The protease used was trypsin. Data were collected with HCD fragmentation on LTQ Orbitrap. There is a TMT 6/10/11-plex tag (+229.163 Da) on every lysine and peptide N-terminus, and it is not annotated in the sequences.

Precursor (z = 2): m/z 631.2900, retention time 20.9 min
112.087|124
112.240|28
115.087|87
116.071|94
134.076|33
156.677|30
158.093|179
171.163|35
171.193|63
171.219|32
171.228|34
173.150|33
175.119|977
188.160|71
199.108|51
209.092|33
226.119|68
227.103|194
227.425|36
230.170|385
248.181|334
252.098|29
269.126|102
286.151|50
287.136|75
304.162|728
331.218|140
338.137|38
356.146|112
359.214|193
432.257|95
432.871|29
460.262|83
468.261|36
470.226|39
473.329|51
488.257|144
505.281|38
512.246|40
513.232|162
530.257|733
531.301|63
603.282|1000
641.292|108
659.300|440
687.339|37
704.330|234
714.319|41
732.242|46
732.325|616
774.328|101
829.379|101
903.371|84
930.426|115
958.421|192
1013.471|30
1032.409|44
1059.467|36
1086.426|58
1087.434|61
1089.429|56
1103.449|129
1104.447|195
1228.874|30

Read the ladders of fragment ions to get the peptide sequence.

At charge 2+, a precursor m/z of 631.2900 gives a neutral mass of 1260.565 Da.

y ions, from the C-terminus, starting at water plus a proton (19.018):
y1 175.119: +156.101 = R
y2 304.162: +129.043 = E
y4 530.257: +226.095 = maybe E + P; order not shown
y5 659.300: +129.043 = E
y6 774.328: +115.028 = D
y7 903.371: +129.043 = E
From the end of the y ladder to the whole peptide (MH+): 358.20 = E with the terminal +229.16

In the b series, reading runs from the N-terminus and begins at a proton (1.007):
b1 359.214: +358.207 = E with the terminal +229.16
b2 488.257: +129.043 = E
b3 603.282: +115.025 = D
b4 732.325: +129.043 = E
b5 829.379: +97.054 = P
b6 958.421: +129.042 = E
Remainder from the last b ion to MH+ minus water: 285.14 = maybe E + R, or V + W; order not shown

The matched peptide is EEDEPEER, calculated mass 1260.567 Da.

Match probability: 0.99
What each peak is:
* 603.282 = b3
* 175.119 = y1
* 530.257 = y4
* 304.162 = y2
* 732.325 = b4
* 659.300 = y5
* 230.170 = intact tag
* 704.330 = a4
* 227.103 = int(EP)
* 359.214 = b1
* 958.421 = b6
* 158.093 = y1-NH3
* 513.232 = y4-NH3
* 488.257 = b2
* 331.218 = a1
* 112.087 = imm(R-NH3)
* 930.426 = a6
* 356.146 = int(EPE)
* 641.292 = y5-H2O
* 774.328 = y6
* 829.379 = b5
* 903.371 = y7
* 460.262 = a2
* 287.136 = y2-NH3
* 199.108 = int(EP-CO)
* 286.151 = y2-H2O
* 714.319 = b4-H2O
* 512.246 = y4-H2O
* 338.137 = int(EPE-H2O)
* 209.092 = int(EP-H2O)